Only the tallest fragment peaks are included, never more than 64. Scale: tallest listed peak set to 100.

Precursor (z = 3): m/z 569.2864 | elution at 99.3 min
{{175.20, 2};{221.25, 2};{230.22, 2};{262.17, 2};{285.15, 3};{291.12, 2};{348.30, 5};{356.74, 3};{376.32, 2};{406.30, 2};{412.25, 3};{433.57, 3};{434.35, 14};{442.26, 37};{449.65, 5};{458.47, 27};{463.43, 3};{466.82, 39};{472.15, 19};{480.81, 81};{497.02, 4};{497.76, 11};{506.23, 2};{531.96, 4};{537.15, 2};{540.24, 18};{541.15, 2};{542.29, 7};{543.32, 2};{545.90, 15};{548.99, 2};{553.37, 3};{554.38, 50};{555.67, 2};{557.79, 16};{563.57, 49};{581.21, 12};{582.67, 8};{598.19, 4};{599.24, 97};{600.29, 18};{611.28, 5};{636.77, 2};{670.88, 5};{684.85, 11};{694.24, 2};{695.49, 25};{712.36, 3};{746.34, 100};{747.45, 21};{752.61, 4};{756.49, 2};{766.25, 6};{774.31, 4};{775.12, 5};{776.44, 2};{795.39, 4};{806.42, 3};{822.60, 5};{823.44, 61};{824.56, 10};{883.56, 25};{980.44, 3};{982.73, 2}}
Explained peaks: y1 (175.20) | y4 (542.29) | y5 (599.24) | y6 (746.34) | y7 (883.56) | y7^2 (442.26) | y10^2 (636.77) | b2 (434.35) | b4 (695.49) | b5 (823.44) | b6^2 (480.81) | b7^2 (554.38) | b8^2 (582.67) | b9^2 (611.28) | b10^2 (684.85) | b5-NH3 (806.42) | a2 (406.30) | a3 (553.37) | b6-H2O^2 or b6-NH3^2 (472.15) | b3 or y5-H2O (581.21) | y4 isotope (543.32) | y5 isotope (600.29) | y6 isotope (747.45) | b5 isotope (824.56)
Proposed peptide: [TMT6plex]-GFFNQHFGGFYR
Est. probability: 99%
Mods: a TMT 6/10/11-plex tag on the N-terminus
Elemental formula: C80[13C]4H109N20[15N]O18
Precursor mass error: +0.6 ppm
Cleavages seen: 9 of 11
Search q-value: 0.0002
Protein: Niemann-Pick type protein 1B (PAPYR_1949, A0ABQ8UVJ2)
Location: 380-391
Organism: Paratrimastix pyriformis
Observed mass: 1704.837 Da

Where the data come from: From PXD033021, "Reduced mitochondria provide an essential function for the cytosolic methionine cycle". The biological material was derived from Paratrimastix pyriformis. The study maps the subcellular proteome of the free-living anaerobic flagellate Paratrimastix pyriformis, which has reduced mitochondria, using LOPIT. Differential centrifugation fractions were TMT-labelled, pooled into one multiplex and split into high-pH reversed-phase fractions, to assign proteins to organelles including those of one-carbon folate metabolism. Conditions of this sample: material: cells; tmt channels: differential centrifugation subcellular fractions (LOPIT). Cleavage enzyme: trypsin. The peptide ions were fragmented by CID; the mass spectrometer was Orbitrap Fusion. Fragment tolerance: 0.5 m/z.